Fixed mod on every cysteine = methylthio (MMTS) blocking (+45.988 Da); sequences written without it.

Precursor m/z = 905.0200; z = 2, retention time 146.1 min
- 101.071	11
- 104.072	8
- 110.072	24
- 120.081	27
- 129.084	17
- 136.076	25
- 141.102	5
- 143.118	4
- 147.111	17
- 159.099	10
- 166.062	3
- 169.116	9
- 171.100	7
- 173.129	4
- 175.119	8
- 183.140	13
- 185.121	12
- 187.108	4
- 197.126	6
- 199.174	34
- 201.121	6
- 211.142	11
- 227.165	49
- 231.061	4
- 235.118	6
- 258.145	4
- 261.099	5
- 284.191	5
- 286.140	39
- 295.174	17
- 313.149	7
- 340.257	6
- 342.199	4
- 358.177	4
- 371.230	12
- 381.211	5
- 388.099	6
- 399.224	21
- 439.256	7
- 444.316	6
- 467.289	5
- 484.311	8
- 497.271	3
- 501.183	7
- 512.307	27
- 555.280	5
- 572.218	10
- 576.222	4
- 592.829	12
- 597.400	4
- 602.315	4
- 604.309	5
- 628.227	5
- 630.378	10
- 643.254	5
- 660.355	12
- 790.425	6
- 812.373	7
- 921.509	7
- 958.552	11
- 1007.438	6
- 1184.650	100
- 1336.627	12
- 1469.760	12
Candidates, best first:
#1 LLLGDIPESLQGEALLK, 0.90
Mods: none
Precursor error: -2.2 ppm
Explained intensity: 37%
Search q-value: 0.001
Order not fixed by the main ion series: G4-D5, P7-E8, S9-Q11, G12-E13, A14-L16
Ion assignments:
| m/z | ion |
|---|---|
| 1184.65 | y11 |
| 286.14 | internal LGD |
| 512.31 | b5 |
| 399.22 | internal LLGD |
| 147.11 | y1 |
| 1469.76 | y14 |
| 592.83 | y11^2+ |
| 958.55 | y9 |
| 101.07 | Imm-Q |
| 630.38 | y6 |
| 484.31 | a5 |
| 444.32 | y4 |
| 340.26 | b3 |

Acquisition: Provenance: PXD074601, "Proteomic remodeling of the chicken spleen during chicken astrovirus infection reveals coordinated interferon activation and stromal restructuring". Sample: Gallus gallus. Sample details: strain: specific-pathogen-free White Leghorn; material: spleen; time: 4 days post-infection. The protease used was trypsin. MS used: Q Exactive.